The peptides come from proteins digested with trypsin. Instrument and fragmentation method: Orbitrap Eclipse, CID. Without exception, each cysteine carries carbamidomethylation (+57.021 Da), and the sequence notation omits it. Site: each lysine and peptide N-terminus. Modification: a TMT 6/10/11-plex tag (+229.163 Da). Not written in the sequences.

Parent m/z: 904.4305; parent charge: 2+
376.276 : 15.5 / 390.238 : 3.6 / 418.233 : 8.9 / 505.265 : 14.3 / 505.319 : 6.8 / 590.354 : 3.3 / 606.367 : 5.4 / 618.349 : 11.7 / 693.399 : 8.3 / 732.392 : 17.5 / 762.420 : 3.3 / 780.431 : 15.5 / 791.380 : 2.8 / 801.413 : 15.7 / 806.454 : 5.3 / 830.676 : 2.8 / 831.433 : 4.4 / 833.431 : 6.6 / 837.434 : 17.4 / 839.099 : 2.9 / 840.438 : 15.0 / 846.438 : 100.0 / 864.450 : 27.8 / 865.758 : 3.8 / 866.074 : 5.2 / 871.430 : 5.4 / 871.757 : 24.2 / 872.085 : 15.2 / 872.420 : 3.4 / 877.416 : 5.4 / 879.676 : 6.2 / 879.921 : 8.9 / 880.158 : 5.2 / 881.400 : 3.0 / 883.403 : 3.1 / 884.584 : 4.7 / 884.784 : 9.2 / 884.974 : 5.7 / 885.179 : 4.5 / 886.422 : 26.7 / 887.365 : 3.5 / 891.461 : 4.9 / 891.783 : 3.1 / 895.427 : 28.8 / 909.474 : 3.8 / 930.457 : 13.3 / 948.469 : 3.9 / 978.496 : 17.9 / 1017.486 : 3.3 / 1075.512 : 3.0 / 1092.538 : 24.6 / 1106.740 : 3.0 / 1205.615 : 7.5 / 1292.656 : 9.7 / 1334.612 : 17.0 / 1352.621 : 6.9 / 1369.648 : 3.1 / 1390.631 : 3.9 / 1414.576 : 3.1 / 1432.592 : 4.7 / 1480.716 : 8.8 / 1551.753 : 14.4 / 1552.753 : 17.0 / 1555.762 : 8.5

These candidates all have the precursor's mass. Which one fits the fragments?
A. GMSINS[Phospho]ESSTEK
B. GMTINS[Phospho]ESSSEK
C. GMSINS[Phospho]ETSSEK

Candidate A, GMSINS[Phospho]ESSTEK.

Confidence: probable, 95%
Assignments:
376.28	y1+
390.24	a2+
418.23	b2+
505.27	b3+
505.32	y2+
590.35	a4+
606.37	y3+
618.35	b4+
693.40	y4+
732.39	b5+
762.42	y5-H2O+
780.43	y5+
801.41	b6-H3PO4+
891.46	y6-H2O+
895.43	prec-H2O++
909.47	y6+
930.46	b7-H3PO4+
978.50	y7-H3PO4+
1017.49	b8-H3PO4+
1092.54	y8-H3PO4+
1205.62	y9-H3PO4+
1292.66	y10-H3PO4+
1334.61	b11-H3PO4+
1390.63	y10+
1414.58	b11-H2O+
1432.59	b11+